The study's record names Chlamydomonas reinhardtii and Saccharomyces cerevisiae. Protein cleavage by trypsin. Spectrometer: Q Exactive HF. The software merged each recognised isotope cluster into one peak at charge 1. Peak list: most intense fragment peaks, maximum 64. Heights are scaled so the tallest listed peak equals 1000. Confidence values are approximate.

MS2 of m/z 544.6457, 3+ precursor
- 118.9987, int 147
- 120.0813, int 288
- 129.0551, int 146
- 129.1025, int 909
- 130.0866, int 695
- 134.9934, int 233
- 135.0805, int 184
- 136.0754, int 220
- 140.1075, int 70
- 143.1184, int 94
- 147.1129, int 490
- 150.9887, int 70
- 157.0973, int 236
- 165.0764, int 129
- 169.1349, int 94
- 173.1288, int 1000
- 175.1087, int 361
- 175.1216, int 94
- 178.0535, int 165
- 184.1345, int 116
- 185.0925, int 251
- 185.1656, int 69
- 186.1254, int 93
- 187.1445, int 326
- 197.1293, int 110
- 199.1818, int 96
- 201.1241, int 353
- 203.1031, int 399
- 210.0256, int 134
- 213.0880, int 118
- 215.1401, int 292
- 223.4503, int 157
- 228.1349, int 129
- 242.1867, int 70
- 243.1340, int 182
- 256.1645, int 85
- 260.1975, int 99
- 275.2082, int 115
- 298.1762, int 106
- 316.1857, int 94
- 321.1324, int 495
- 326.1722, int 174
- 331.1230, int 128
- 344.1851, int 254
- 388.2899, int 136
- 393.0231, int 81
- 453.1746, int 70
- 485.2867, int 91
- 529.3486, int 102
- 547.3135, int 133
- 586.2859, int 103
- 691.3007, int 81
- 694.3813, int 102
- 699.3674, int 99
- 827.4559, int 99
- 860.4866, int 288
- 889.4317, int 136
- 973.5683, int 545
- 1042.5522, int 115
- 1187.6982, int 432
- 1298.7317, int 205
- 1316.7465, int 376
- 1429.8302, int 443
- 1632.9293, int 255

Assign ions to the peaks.
147.1129 = y1 +K, 275.2082 = y2 +K, 388.2899 = y3 +I, 860.4866 = y7, 973.5683 = y8 +L, 1187.6982 = y10 +TI, 1316.7465 = y11 +E, 1429.8302 = y12 +L, 203.1031 = b2 +TT, 316.1857 = b3 +L, 129.1025 = y1-H2O, 130.0866 = y1-NH3, 1298.7317 = y11-H2O, 185.0925 = b2-H2O, 298.1762 = b3-H2O, 175.1087 = a2, 326.1722 = TLE-H2O internal, 344.1851 = TLE internal

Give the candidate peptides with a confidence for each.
{"TTLETILNDKDIKK": "99%"}